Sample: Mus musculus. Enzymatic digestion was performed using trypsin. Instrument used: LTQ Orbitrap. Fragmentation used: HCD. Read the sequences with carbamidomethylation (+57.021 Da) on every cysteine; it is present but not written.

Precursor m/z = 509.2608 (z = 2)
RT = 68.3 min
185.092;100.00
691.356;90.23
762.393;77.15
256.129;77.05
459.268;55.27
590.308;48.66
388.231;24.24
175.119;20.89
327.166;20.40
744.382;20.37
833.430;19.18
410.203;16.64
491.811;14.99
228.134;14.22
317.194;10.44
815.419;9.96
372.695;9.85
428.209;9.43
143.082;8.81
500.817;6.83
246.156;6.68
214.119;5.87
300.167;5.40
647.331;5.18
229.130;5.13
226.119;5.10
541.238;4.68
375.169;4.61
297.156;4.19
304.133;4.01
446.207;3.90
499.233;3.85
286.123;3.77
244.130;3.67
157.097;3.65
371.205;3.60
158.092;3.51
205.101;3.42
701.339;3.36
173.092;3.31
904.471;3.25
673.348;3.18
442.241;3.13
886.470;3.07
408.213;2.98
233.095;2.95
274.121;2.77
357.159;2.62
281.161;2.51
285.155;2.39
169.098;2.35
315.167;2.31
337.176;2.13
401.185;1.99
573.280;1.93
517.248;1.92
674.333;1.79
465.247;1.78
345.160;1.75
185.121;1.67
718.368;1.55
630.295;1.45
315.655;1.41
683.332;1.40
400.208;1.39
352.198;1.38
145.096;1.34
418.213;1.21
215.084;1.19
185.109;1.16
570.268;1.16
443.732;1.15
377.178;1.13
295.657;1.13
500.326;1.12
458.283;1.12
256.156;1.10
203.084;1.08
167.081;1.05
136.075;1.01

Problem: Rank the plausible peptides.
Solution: (ac)-AAAATMAAAAR, probability 0.99

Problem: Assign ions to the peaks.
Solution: 185.092 = b2, 691.356 = y7, 762.393 = y8, 256.129 = b3, 459.268 = y5, 590.308 = y6, 388.231 = y4, 175.119 = y1, 327.166 = b4, 744.382 = y8-H2O, 833.430 = y9, 410.203 = b5-H2O, 228.134 = a3, 317.194 = y3, 815.419 = y9-H2O, 372.695 = y8-H2O++, 143.082 = int. AA, 246.156 = y2, 214.119 = int. AAA, 300.167 = y3-NH3, 229.130 = y2-NH3, 226.119 = int. AAT-H2O, 375.169 = int. AATM, 304.133 = int. ATM, 286.123 = int. ATM-H2O, 244.130 = int. AAT, 157.097 = a2, 371.205 = y4-NH3, 158.092 = y1-NH3, 205.101 = int. TM-CO, 173.092 = int. AT, 904.471 = y10, 673.348 = y7-H2O, 442.241 = y5-NH3, 408.213 = y9-H2O++, 233.095 = int. TM, 274.121 = int. MAA, 285.155 = int. AAAA, 315.167 = int. AAAT, 337.176 = y7-H2O++, 573.280 = y6-NH3, 674.333 = y7-NH3, 345.160 = int. MAAA, 630.295 = b7, 145.096 = int. AT-CO, 215.084 = int. TM-H2O, 443.732 = y10-H2O++, 295.657 = y6++, 203.084 = int. MA, 167.081 = b2-H2O

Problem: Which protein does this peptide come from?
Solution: Vacuolar protein sorting-associated protein 52 homolog (Vps52, Q8C754), residues 2 to 12; number of other genes with the same peptide: 1.